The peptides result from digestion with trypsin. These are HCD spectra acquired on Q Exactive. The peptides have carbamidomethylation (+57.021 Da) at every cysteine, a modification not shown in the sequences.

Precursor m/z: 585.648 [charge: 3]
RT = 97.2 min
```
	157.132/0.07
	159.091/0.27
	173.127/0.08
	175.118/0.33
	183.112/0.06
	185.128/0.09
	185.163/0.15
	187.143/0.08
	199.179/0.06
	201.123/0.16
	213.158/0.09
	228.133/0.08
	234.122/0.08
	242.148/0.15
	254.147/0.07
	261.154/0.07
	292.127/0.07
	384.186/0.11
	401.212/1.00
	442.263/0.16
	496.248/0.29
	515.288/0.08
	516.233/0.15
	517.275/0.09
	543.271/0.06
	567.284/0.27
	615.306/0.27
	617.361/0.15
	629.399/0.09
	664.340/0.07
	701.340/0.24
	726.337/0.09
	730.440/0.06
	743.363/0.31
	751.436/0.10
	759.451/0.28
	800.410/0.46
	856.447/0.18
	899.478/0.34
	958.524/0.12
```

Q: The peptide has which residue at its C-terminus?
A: R, that is, arginine.

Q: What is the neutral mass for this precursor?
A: 1753.922 Da = 3 × (m/z − 1.00728).

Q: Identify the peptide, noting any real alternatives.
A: KGDEISAVVLQVDPER - 99%

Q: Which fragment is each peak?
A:
ion	m/z
y3	401.212
b8	800.410
b9	899.478
y1	175.118
y6	743.363
y5	615.306
b7	701.340
y7	856.447
int. IS	201.123
int. VL-CO	185.163
y4	516.233
int. LQ	242.148
y3-NH3	384.186
y6-NH3	726.337
int. VL	213.158
int. IS-CO	173.127
int. QV	228.133
int. IS-H2O	183.112
b5	543.271

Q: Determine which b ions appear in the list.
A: b5, b7, b8 and b9.

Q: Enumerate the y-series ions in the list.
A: y1, y3, y4, y5, y6 and y7.

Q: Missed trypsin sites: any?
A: missed=1; after K1.